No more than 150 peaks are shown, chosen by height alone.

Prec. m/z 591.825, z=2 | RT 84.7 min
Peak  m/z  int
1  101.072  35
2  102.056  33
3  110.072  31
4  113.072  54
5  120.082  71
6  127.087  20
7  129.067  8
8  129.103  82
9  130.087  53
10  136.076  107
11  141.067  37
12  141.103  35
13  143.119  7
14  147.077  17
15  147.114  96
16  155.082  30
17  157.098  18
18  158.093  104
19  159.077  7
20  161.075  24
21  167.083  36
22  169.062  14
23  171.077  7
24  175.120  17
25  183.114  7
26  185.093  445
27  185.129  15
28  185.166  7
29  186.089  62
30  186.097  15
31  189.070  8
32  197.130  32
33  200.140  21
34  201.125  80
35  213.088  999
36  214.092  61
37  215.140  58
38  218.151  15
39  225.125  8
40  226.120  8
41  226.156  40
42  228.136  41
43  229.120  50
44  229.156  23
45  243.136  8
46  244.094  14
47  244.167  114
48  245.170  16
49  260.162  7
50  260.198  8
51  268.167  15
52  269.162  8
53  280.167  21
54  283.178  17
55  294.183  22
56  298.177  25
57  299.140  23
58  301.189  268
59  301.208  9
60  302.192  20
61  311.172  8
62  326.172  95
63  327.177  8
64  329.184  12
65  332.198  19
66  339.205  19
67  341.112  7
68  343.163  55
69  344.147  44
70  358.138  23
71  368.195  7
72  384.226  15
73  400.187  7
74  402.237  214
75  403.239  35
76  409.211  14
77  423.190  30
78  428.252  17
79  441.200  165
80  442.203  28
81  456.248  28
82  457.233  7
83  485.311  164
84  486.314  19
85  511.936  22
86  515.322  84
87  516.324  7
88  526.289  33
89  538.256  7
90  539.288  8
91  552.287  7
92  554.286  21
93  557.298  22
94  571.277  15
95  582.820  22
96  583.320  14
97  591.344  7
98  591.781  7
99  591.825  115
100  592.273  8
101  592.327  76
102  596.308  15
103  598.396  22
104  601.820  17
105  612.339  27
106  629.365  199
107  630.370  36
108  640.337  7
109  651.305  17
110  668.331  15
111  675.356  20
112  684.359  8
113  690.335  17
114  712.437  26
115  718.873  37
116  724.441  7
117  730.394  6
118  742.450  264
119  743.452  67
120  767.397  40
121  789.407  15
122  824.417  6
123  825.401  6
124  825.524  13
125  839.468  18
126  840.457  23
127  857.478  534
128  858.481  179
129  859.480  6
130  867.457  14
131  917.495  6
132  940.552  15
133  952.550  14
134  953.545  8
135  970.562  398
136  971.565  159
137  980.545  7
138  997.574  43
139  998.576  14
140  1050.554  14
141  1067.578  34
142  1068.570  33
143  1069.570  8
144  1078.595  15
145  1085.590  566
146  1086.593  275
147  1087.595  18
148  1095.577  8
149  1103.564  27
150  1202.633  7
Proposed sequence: PDIDLNLTGPK
Probability correct: 0.99
Other candidates: none found
Molecular formula: C52H87N13O18
Theoretical neutral mass: 1181.6292 Da
Bonds covered: 10 of 10
From protein: Neuroblast differentiation-associated protein AHNAK (AHNAK, Q09666)
Organism: Homo sapiens
Order not shown by the fragments: none
Peak identities: 147.114 (y(1)); 244.167 (y(2)); 301.189 (y(3)); 402.237 (y(4)); 515.322 (y(5)); 629.365 (y(6)); 742.450 (y(7)); 857.478 (y(8)); 970.562 (y(9)); 1085.590 (y(10)); 213.088 (b(2)); 326.172 (b(3)); 441.200 (b(4)); 554.286 (b(5)); 668.331 (b(6)); 129.103 (y(1)-H2O); 130.087 (y(1)-NH3); 226.156 (y(2)-H2O); 283.178 (y(3)-H2O); 384.226 (y(4)-H2O); 612.339 (y(6)-NH3); 724.441 (y(7)-H2O); 839.468 (y(8)-H2O); 840.457 (y(8)-NH3); 952.550 (y(9)-H2O); 1067.578 (y(10)-H2O); 423.190 (b(4)-H2O); 651.305 (b(6)-NH3); 185.093 (a(2)); 298.177 (a(3)); 526.289 (a(5)); 640.337 (a(6)); 582.820 (precursor-H2O^2+); 591.825 (precursor^2+); 127.087 (int(GP-CO)); 141.067 (int(TG-H2O)); 155.082 (int(GP)); 159.077 (int(TG)); 197.130 (int(LT-H2O)); 200.140 (int(LN-CO)); 201.125 (int(DI-CO)); 215.140 (int(LT)); 228.136 (int(LN)); 229.120 (int(DI)); 311.172 (int(NLT-H2O)); 329.184 (int(NLT)); 343.163 (int(DLN)); 344.147 (int(DID)); 456.248 (int(IDLN)); 457.233 (int(DIDL)); 214.092 (b(2) M+1); 245.170 (y(2) M+1); 302.192 (y(3) M+1); 327.177 (b(3) M+1); 403.239 (y(4) M+1); 442.203 (b(4) M+1); 516.324 (y(5) M+1); 583.320 (precursor-H2O^2+ M+1); 592.327 (precursor^2+ M+1); 630.370 (y(6) M+1); 743.452 (y(7) M+1); 858.481 (y(8) M+1); 859.480 (y(8) M+2); 953.545 (y(9)-H2O M+1); 971.565 (y(9) M+1); 1086.593 (y(10) M+1); 1087.595 (y(10) M+2)

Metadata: The origin of the sample is Homo sapiens. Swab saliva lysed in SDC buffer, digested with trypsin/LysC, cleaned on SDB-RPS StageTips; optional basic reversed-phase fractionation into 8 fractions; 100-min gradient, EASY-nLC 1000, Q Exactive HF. Peptide fragmentation: HCD.